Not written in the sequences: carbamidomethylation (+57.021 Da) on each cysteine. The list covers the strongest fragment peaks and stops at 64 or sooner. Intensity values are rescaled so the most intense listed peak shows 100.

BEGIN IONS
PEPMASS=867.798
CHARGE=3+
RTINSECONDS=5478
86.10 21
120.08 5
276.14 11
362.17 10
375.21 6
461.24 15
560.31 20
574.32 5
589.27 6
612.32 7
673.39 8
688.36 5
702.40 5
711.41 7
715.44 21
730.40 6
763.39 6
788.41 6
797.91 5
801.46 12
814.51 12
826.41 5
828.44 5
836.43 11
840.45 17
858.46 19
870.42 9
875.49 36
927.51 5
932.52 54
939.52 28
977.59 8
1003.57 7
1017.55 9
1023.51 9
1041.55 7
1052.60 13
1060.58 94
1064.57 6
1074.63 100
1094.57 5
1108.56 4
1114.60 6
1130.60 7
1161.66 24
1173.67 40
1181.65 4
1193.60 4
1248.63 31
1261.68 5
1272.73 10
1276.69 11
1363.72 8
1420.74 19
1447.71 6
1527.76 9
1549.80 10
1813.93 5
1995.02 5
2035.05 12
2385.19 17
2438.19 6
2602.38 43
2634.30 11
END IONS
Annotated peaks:
ion	m/z
y9	1074.63
b9	939.52
y10	1161.66
y6	715.44
imm(L/I)	86.10
y13	1420.74
b8	840.45
b10	1052.60
y7	814.51
y11	1276.69
y14	1549.80
b15	1527.76
y12	1363.72
y8	977.59
b11	1181.65
Potential peptides:
- LDPSKDALVIEGSDSPYVNILVTR (confidence 90%)
Residues whose order the peaks leave open: L1-L8, N19-R24

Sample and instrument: Derived from Pseudomonas fluorescens. Proteolytic enzyme: trypsin. The peptides were measured on TripleTOF 6600.